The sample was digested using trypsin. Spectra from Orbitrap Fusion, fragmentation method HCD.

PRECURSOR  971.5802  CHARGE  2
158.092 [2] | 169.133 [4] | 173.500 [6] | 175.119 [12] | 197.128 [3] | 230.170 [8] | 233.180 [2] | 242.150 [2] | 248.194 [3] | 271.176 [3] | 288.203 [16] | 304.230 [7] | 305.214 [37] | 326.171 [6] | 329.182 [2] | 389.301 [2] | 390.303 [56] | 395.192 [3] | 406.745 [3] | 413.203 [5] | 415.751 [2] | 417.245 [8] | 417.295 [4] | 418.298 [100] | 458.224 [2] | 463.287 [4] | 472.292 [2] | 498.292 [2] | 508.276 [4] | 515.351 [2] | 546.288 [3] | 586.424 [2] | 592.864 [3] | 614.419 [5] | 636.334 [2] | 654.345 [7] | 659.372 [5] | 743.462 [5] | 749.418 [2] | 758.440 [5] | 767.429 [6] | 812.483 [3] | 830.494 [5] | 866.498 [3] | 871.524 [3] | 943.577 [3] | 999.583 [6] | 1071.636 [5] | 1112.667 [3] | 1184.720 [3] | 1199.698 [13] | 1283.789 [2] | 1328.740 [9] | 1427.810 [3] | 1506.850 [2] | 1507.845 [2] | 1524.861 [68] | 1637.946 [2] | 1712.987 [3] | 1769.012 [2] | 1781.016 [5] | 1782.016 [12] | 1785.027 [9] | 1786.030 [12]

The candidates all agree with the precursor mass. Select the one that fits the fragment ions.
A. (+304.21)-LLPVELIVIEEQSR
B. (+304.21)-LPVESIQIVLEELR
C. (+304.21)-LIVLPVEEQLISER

(+304.21)-LPVESIQIVLEELR, option B. Compare the matched b and y ions: 3 for A, 22 for B and 3 for C.

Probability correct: 99%
Fragment matches:
158.092  y1-NH3
169.133  internal PV-CO
175.119  y1
197.128  internal PV
242.150  internal IQ
271.176  y2-NH3
288.203  y2
305.214  tag ion
326.171  internal PVE
329.182  internal SIQ
390.303  a1
413.203  internal PVES
417.245  y3
418.298  b1
458.224  internal ESIQ
515.351  b2
546.288  y4
586.424  a3
614.419  b3
654.345  internal PVESIQ
659.372  y5
743.462  b4
758.440  y6
812.483  b5-H2O
830.494  b5
871.524  y7
943.577  b6
999.583  y8
1071.636  b7
1112.667  y9
1184.720  b8
1199.698  y10
1283.789  b9
1328.740  y11
1427.810  y12
1506.850  y13-H2O
1507.845  y13-NH3
1524.861  y13